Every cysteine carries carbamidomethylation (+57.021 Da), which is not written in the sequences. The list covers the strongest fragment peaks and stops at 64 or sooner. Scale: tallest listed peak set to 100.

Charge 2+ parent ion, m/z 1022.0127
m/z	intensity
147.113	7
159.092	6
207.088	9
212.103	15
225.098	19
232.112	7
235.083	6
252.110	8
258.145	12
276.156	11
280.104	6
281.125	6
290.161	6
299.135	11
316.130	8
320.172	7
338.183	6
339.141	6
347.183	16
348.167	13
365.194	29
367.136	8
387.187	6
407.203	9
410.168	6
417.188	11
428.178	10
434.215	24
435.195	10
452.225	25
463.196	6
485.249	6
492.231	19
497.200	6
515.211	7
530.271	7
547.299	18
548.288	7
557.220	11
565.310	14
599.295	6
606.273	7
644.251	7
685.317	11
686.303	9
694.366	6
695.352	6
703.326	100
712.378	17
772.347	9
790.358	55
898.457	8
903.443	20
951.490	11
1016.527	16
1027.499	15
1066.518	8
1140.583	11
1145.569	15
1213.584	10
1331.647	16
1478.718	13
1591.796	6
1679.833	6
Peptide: LNHSLFWELLSPNSEEK [firm]
PTMs: none
Chemical formula: C93H139N23O29
Calculated mass: 2042.0109 Da
Bond coverage: 13 of 16
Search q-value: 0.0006
Cleavage: one end was not made by the enzyme
Order not shown by the fragments: L1-H3, S14-E15
Explained peaks:
703.326	y6
790.358	y7
365.194	b3
452.225	b4
434.215	b4-H2O
903.443	y8
225.098	HS internal
492.231	y4
547.299	b5-H2O
712.378	b6
347.183	b3-H2O
1016.527	y9
1331.647	y11
1145.569	y10
1027.499	b8
212.103	PN internal
565.310	b5
348.167	b3-NH3
1478.718	y12
258.145	y2-H2O
557.220	PNSEE internal
299.135	SPN internal
1140.583	b9
276.156	y2
685.317	y6-H2O
428.178	PNSE internal
435.195	b4-NH3
772.347	y7-H2O
686.303	y6-NH3
207.088	HS-H2O internal
898.457	b7
252.110	NH internal
316.130	WE internal
606.273	y5
147.113	y1
548.288	b5-NH3
320.172	HSL-H2O internal
387.187	y3-H2O
1591.796	y13
695.352	b6-NH3
159.092	W immonium
463.196	FWE internal
485.249	HSLF internal
281.125	SPN-H2O internal
339.141	NHS internal
338.183	HSL internal
694.366	b6-H2O

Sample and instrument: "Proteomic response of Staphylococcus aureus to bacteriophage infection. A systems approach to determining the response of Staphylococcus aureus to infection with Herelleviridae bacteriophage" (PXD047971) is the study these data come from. The sample originates from Staphylococcus aureus. Sample details: strain: SA191REV (sequence type 239); material: cells; medium: LB. Proteins were cut into peptides with trypsin. Acquisition was done on Q Exactive HF.